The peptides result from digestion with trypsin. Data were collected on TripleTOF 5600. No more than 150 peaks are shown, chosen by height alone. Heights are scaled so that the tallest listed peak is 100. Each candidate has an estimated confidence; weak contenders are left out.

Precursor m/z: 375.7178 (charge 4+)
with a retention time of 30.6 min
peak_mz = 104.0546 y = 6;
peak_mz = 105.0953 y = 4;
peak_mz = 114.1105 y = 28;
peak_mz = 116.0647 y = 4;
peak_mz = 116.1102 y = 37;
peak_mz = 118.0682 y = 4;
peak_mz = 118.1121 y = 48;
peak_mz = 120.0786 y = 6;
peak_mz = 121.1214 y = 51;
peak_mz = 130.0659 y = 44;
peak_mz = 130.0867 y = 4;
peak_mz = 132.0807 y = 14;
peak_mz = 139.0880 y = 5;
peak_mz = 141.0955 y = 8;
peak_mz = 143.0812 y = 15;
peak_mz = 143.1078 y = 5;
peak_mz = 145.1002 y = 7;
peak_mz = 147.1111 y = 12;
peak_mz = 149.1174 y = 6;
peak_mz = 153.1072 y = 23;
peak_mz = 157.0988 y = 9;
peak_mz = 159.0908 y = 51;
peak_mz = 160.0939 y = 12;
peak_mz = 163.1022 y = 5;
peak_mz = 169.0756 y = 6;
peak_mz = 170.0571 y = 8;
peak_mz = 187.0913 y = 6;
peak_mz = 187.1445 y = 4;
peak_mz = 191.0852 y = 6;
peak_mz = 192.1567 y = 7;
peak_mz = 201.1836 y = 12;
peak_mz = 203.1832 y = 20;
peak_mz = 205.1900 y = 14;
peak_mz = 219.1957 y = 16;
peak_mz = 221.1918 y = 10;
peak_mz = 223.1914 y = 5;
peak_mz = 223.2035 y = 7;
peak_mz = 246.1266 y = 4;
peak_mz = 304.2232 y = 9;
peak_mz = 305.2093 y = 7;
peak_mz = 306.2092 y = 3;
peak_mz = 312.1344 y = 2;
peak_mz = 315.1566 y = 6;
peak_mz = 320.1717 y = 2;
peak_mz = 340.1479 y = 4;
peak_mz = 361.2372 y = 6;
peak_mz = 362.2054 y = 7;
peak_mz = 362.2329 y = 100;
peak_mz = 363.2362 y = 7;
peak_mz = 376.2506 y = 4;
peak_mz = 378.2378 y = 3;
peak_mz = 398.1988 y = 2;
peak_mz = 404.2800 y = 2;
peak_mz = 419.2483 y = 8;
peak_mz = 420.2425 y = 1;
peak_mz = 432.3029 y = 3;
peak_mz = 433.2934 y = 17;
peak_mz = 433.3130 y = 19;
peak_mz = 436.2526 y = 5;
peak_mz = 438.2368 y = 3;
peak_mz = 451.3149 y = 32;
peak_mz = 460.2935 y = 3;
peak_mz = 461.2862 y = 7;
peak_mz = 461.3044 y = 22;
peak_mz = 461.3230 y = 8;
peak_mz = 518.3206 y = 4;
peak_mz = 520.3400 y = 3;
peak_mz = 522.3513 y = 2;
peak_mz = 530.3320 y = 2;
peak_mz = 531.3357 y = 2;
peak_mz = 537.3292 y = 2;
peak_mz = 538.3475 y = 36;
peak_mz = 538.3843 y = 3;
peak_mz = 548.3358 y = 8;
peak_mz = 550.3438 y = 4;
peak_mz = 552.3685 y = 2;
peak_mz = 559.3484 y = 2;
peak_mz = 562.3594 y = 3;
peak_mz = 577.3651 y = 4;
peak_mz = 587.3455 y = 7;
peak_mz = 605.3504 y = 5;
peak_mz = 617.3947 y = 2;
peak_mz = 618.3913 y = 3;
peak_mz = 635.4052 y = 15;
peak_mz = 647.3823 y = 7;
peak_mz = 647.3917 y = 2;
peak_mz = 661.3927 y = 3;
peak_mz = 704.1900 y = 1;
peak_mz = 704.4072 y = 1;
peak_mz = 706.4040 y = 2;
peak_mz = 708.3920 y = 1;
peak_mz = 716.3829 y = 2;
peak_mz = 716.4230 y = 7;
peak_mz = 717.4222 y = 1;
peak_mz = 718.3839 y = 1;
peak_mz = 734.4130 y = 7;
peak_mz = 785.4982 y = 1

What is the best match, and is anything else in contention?
[iTRAQ8plex]-GVWSMPSK[iTRAQ8plex] - confident, 99%

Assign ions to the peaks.
104.0546 immonium M, 114.1105 reporter ion, 116.1102 reporter ion, 118.1121 reporter ion, 121.1214 reporter ion, 159.0908 immonium W, 160.0939 immonium W 13C, 362.2329 b1, 363.2362 b1 13C, 433.3130 a2, 451.3149 y1, 461.3044 b2, 520.3400 y2-18, 538.3475 y2, 617.3947 y3-18, 635.4052 y3, 647.3823 b3, 734.4130 b4

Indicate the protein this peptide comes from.
Palmitoyl-protein thioesterase ABHD10, mitochondrial (ABHD10, A0ABI7XEW4), residues 270 to 277.